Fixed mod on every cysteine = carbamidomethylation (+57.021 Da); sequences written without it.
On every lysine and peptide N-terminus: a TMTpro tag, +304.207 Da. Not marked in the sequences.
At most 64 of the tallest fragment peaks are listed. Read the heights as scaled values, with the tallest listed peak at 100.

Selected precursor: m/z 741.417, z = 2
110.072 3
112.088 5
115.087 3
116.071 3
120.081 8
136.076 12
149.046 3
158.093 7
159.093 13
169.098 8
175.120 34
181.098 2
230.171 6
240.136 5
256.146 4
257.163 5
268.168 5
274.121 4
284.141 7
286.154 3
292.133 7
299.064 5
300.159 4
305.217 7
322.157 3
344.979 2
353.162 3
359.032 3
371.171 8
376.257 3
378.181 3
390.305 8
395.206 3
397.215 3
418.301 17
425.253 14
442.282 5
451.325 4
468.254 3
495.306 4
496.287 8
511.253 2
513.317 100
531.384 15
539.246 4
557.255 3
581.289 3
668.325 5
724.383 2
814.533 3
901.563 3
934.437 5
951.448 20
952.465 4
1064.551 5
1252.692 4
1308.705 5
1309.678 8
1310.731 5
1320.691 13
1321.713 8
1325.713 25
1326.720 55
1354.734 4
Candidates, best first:
  ILPWSWYGR (confident)
Modified residues: only the fixed ones
Chemical formula: C67[13C]7H105N15[15N]2O15
Matched intensity: 33%
Measured neutral mass: 1480.819 Da
Order not shown by the fragments: P3-W4, Y7-G8
Fragment ions: y1 = 175.120, y3 = 395.206, y4 = 581.289, y5 = 668.325, y7 = 951.448, y8 = 1064.551, b1 = 418.301, b2 = 531.384, b4 = 814.533, b5 = 901.563, y1-NH3 = 158.093, y3-NH3 = 378.181, y7-NH3 = 934.437, a1 = 390.305, internal PWS-H2O = 353.162, internal PWS = 371.171, internal PWSW = 557.255, immonium R-NH3 = 112.088, immonium Y = 136.076, immonium W = 159.093, whole tag = 305.217

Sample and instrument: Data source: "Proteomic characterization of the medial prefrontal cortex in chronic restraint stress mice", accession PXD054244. The analysed material came from Mus musculus. Digestion: trypsin. Measured on Orbitrap Fusion Lumos.